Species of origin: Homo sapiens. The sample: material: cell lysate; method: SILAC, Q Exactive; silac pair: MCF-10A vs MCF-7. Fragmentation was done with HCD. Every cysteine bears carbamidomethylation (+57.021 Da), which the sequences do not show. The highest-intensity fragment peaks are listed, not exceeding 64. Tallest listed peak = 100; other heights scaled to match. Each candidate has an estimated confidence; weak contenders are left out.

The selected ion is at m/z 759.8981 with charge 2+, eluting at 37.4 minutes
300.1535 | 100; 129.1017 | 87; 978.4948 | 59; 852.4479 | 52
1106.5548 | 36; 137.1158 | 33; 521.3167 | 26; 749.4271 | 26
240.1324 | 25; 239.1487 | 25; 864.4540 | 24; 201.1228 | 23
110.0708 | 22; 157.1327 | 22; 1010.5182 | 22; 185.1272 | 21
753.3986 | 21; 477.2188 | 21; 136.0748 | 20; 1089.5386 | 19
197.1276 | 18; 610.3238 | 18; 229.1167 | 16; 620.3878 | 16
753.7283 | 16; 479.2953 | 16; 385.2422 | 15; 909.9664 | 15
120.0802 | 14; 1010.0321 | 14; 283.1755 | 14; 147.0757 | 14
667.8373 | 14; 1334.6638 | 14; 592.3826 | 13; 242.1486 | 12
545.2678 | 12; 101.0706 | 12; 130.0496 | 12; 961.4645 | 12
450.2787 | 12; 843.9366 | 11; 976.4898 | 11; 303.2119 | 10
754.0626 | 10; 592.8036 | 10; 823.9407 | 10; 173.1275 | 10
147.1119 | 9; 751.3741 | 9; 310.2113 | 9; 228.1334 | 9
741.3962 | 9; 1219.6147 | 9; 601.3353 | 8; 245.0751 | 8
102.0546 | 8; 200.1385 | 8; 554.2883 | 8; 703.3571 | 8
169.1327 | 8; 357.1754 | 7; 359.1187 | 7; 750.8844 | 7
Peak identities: y_1 +K 147.11, y_2 +R 303.21, y_3 +F 450.28, y_4 +A 521.32, y_5 +V 620.39, y_6 +E 749.43, y_7 +D 864.45, y_8 +N 978.49, y_9 +Q 1106.55, y_10++ +L 610.32, y_11 +D 1334.66, y_11++ 667.84, y_12++ +A 703.36, b_2 +LA 185.13, b_3 +D 300.15, y_1-H2O 129.10, y_8-NH3 961.46, y_9-NH3 1089.54, y_9-NH3++ 545.27, a_2 157.13, p-H2O++ 750.88, p-NH3++ 751.37, int DL-CO 201.12, int DL 229.12, int LQ 242.15, int DE 245.08, int DLQ 357.18, int NDE 359.12, imm Q 101.07, imm E 102.05, imm F 120.08
Top hit: LADLQNDEVAFRK (confident, 99%)
Formula: C66H107N19O22; Mass error: -1.4 ppm; Matched intensity: 56%; Protein's organism: Homo sapiens; Observed mass: 1517.782 Da; Residues whose order the peaks leave open: none